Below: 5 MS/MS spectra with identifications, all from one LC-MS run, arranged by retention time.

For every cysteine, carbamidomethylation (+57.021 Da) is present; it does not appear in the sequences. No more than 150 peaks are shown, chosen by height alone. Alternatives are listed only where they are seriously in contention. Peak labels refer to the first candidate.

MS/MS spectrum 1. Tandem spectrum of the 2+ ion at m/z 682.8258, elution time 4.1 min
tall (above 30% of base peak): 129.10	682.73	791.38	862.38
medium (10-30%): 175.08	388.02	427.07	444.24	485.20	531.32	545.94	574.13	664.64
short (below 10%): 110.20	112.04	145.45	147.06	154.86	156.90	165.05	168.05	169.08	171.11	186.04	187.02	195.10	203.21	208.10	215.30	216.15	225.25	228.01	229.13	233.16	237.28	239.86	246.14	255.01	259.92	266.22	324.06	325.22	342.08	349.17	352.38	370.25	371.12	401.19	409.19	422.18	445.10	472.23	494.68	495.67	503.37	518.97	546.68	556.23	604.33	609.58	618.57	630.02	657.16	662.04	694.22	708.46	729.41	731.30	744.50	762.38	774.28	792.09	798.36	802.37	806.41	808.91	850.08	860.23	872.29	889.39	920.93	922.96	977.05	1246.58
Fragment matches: y1 +R = 175.08 | y2 +A = 246.14 | y4 +PT = 444.24 | y5 +S = 531.32 | y6 +Y = 694.22 | y7 +P = 791.38 | y8 +A = 862.38 | y10++ +DD = 546.68 | b2 +KG = 186.04 | b4 +SD = 388.02 | b6 +DA = 574.13 | y2-H2O = 228.01 | y2-NH3 = 229.13 | y4-NH3 = 427.07 | y7-NH3 = 774.28 | b2-H2O = 168.05 | b2-NH3 = 169.08 | b3-H2O = 255.01 | b4-H2O = 370.25 | b5-H2O = 485.20 | b6-H2O = 556.23 | y4 M+1 = 445.10
Rank 1: KGSDDAPYSPTAR [near certain]
Mods: none | Backbone bonds with an ion: 10 of 12

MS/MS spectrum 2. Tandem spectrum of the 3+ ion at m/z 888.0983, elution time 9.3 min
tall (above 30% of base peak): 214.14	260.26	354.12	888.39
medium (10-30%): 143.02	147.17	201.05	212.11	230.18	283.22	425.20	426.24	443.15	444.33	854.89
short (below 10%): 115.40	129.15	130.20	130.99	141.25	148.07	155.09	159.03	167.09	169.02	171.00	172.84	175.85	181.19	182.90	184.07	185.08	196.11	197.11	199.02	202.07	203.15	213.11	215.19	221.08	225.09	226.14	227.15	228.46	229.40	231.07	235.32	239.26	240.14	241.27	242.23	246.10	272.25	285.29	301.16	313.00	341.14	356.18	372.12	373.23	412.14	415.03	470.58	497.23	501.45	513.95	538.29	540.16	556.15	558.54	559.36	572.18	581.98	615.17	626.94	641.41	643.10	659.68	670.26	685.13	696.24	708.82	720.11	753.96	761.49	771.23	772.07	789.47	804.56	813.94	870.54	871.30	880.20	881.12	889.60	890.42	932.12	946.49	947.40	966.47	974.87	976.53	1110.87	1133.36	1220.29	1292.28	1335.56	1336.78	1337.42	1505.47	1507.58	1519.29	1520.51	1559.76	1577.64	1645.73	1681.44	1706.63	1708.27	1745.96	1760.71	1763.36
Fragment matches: y1 +K = 147.17 | y2 +L = 260.26 | y3 +L = 373.23 | y4 +A = 444.33 | y7 +SDD = 761.49 | y16++ = 854.89 | y18++ +IA = 946.49 | y22++ = 1110.87 | b2 +AA = 143.02 | b3 +A = 214.14 | b4 +A = 285.29 | b5 +S = 372.12 | b6 +A = 443.15 | b10 = 771.23 | y1-H2O = 129.15 | y2-H2O = 242.23 | y3-NH3 = 356.18 | b3-H2O = 196.11 | b5-H2O = 354.12 | b6-H2O = 425.20
Rank 1: AAAASAAEAGIATTGTEGERDSDDALLK [near certain]
Mods: none | Backbone bonds with an ion: 12 of 27

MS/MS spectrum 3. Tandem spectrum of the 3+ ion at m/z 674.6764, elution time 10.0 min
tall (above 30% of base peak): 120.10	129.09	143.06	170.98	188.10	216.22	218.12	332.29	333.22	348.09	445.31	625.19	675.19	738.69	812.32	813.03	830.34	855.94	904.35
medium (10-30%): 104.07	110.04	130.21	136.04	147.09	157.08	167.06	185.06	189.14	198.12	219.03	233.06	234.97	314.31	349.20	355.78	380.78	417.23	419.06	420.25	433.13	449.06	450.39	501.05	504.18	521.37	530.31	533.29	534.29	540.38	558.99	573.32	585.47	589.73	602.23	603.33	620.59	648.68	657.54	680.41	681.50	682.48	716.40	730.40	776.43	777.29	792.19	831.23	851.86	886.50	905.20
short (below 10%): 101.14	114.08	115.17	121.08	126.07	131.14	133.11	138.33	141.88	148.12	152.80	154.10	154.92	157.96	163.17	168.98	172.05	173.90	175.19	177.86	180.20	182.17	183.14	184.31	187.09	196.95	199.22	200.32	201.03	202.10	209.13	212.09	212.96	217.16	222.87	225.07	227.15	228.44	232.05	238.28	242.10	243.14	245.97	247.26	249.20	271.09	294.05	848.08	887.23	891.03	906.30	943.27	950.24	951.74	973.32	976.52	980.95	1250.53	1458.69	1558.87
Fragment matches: y1 +K = 147.09 | y2 +A = 218.12 | y3++ +M = 175.19 | y4 +A = 420.25 | y5 +I = 533.29 | y7 +QD = 776.43 | y10++ +CNK = 589.73 | y11++ +A = 625.19 | y11+++ = 417.23 | y13++ +LI = 738.69 | y14++ +F = 812.32 | y16+++ +PS = 603.33 | b2 +NT = 216.22 | y1-H2O = 129.09 | y8-H2O = 886.50 | y13-NH3 = 1458.69 | b2-H2O = 198.12 | b5-NH3 = 530.31 | a2 = 188.10 | y8 or y16++ = 904.35 | immonium M = 104.07 | immonium F = 120.10
Rank 1: NTPSFLIACNKQDIAMAK [near certain]
Mods: only the fixed ones | Backbone bonds with an ion: 11 of 17

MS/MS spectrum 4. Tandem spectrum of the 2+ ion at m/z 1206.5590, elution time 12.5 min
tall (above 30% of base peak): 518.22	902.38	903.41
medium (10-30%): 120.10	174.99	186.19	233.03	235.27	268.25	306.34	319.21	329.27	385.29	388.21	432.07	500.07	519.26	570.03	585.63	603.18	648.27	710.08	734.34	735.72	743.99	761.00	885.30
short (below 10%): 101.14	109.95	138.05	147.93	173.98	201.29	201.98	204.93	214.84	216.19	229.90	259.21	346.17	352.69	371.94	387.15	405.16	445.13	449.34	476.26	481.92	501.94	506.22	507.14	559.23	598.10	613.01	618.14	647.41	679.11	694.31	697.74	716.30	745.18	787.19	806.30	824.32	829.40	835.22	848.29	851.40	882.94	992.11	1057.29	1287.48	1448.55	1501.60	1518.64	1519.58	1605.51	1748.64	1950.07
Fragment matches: y1 +R = 174.99 | y3 +VM = 405.16 | y4 +L = 518.22 | y6 +SE = 734.34 | y8 +PA = 902.38 | y12 = 1287.48 | y14 +AC = 1518.64 | b4 = 432.07 | y3-H2O = 387.15 | y3-NH3 = 388.21 | y6-H2O = 716.30 | y8-NH3 = 885.30 | y14-NH3 = 1501.60 | b6-NH3 = 559.23 | a2 = 233.03 | y5 or b7 = 647.41 | immonium F = 120.10 | y8 M+1 = 903.41 | y14 M+1 = 1519.58
Rank 1: LFGNSGACSACGQSIPASELVMR [near certain]
Mods: only the fixed ones | Backbone bonds with an ion: 8 of 22

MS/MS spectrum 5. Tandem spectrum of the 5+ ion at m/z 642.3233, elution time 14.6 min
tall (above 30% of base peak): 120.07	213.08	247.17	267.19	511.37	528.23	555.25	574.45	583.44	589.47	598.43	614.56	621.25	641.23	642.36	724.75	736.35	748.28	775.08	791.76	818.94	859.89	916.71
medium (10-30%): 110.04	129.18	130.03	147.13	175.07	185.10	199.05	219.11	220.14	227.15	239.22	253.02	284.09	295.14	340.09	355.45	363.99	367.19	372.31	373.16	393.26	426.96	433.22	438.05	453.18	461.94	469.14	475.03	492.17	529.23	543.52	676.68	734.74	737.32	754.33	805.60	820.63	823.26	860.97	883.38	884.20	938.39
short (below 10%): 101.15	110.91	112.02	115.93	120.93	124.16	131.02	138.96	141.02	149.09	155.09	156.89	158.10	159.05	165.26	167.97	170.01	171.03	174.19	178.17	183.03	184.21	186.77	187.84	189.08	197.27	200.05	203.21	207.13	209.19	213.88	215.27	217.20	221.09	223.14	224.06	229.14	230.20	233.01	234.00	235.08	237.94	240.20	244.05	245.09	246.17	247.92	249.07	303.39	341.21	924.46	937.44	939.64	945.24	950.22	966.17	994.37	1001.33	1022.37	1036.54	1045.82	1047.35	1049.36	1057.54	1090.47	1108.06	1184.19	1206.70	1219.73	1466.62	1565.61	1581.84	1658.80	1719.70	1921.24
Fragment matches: y1 +R = 175.07 | y2 +K = 303.39 | y5 +ASC = 621.25 | y6 +D = 736.35 | y12 = 1466.62 | y13 +D = 1581.84 | y13++ = 791.76 | y14++ +H = 859.89 | y15++ +I = 916.71 | y18+++ +PEL = 724.75 | y19+++ +A = 748.28 | y21+++ +PD = 818.94 | b4 = 528.23 | b6 +LI = 754.33 | b16++ = 945.24 | b19++ +LVN = 1108.06 | y1-NH3 = 158.10 | y9-NH3 = 1090.47 | b2-H2O = 244.05 | b3-H2O = 373.16 | a2 = 234.00 | a8 = 938.39 | immonium H = 110.04 | immonium F = 120.07 | b4 M+1 = 529.23
Rank 1: NFEHLIPDAPELIHDFLVNEKDASCKR [near certain]
Mods: only the fixed ones | Backbone bonds with an ion: 14 of 26

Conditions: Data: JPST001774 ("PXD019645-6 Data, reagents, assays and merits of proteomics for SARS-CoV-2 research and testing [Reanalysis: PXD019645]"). The peptides come from proteins digested with trypsin. For these measurements the instrument was Orbitrap Fusion Lumos. The fragment scans are low resolution (about ±0.5 m/z).